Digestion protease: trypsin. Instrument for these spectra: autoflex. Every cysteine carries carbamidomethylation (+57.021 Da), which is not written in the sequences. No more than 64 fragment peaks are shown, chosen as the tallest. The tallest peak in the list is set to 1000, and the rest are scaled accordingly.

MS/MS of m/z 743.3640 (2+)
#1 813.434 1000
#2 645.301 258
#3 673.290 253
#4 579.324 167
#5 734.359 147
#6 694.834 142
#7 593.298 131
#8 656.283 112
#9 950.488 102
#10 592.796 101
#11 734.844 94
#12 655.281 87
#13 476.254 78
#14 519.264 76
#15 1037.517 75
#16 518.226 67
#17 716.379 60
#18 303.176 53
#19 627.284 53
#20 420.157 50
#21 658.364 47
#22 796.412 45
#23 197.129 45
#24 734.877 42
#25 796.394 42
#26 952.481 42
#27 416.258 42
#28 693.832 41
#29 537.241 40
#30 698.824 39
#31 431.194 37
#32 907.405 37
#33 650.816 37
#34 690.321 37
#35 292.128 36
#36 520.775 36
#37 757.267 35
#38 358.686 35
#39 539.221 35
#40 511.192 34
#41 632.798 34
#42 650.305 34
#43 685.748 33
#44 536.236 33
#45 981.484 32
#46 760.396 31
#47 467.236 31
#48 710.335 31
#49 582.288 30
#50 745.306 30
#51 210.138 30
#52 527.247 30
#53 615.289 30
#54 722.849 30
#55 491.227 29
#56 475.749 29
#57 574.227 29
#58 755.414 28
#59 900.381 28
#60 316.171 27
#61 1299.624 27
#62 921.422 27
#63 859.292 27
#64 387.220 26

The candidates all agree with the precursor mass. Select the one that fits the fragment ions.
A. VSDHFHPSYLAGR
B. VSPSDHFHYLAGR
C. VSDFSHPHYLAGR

C, i.e. VSDFSHPHYLAGR. Series b and y, matched ions: 8 for A, 8 for B and 16 for C.

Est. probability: 99%
What each peak is: y(3) = 303.176; y(6)²⁺ = 358.686; y(4) = 416.258; b(4)-H2O = 431.194; y(8)-NH3²⁺ = 467.236; y(8)²⁺ = 475.749; b(5)-H2O = 518.226; y(9)²⁺ = 519.264; b(5) = 536.236; y(5) = 579.324; y(10)²⁺ = 592.796; y(10)²⁺ isotope = 593.298; y(11)²⁺ = 650.305; b(6)-H2O = 655.281; b(6) = 673.290; y(12)²⁺ = 693.832; y(6) = 716.379; precursor-H2O²⁺ = 734.359; precursor-NH3²⁺ = 734.844; y(7)-NH3 = 796.412; y(7) = 813.434; b(8) = 907.405; y(8) = 950.488; y(9) = 1037.517; y(11) = 1299.624